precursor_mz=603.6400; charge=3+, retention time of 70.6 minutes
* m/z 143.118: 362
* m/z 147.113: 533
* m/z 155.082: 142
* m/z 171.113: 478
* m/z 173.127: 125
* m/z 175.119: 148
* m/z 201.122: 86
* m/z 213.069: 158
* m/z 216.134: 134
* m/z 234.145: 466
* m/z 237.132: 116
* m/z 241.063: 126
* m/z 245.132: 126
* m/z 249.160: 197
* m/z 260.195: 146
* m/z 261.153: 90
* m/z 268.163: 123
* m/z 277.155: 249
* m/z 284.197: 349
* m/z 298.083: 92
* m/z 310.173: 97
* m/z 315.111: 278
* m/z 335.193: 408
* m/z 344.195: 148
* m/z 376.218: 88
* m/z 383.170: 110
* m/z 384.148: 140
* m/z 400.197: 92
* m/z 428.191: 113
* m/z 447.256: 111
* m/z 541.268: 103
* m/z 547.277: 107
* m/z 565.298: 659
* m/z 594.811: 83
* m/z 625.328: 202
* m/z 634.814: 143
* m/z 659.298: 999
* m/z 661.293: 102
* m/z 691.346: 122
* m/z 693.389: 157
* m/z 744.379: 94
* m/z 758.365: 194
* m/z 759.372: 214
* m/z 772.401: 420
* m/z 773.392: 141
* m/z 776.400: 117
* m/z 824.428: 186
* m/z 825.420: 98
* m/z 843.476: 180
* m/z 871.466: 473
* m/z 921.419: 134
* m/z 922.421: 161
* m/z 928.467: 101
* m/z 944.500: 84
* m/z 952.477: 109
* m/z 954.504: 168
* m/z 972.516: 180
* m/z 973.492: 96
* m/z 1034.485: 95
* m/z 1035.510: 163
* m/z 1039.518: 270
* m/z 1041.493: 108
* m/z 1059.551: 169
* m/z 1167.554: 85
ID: C(cam)PGLLTQSQMKPGTYK (confidence 99%)
Modifications: carbamidomethylation on C1 | Molecular formula: C78H129N21O24S2 | Mass error: +1.2 ppm | Intensity explained: 26% | Residues the ladder does not order: C1-P2, T6-Q7, P12-T14
What each peak is:
* 147.113 = y1
* 268.163 = internal PGL
* 310.173 = y2
* 315.111 = b3
* 400.197 = a4
* 428.191 = b4
* 541.268 = b5
* 547.277 = y5-H2O
* 565.298 = y5
* 634.814 = y11^2
* 691.346 = y12^2
* 693.389 = y6
* 776.400 = y14^2
* 824.428 = y7
* 952.477 = y8
* 1039.518 = y9
Probable co-eluting peptide: AVLYVPGNDEK, charge 2, m/z 602.81; its peaks: b2 171.113, b3 284.197, b4 447.256, y6 659.298, y7 758.365, y8 921.419

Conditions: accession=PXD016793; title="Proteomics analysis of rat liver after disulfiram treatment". The sample is from Rattus norvegicus. The sample: strain: Sprague-Dawley; material: liver; treatment: disulfiram; dose: 100 mg/kg body weight; medium: standard diet; time: 12 weeks. Digestion enzyme: trypsin. The instrument in this experiment was Q Exactive; ions were fragmented by HCD.